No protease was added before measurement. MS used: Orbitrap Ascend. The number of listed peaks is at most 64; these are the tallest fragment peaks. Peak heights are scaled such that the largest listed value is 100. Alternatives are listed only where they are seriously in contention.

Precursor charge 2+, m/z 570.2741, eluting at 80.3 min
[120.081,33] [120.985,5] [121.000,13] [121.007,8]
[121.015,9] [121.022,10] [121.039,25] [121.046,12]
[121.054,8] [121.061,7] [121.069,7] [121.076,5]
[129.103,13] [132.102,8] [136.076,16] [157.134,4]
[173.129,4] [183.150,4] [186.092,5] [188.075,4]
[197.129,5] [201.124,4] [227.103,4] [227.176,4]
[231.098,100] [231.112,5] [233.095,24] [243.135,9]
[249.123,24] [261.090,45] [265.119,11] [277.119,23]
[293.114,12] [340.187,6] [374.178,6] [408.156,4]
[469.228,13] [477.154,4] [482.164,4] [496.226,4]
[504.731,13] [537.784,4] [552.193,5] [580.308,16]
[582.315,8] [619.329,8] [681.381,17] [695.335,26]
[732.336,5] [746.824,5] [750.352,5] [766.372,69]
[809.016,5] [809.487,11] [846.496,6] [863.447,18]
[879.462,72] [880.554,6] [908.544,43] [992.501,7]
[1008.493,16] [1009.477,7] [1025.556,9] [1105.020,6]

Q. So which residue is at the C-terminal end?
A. Leucine or isoleucine, symbol L/I.

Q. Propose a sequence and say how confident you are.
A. MEIADYERL
Chance of being right: 99%

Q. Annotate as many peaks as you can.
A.
132.102 → y(1)+
136.076 → immonium Y
233.095 → a(2)+
261.090 → b(2)+
374.178 → b(3)+
504.731 → b(8)++
580.308 → y(4)+
695.335 → y(5)+
766.372 → y(6)+
879.462 → y(7)+
1008.493 → y(8)+

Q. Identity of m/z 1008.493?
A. You are looking at y(8)+ at m/z 1008.493, which corresponds to the last 8 residues (EIADYERL), charge 1+.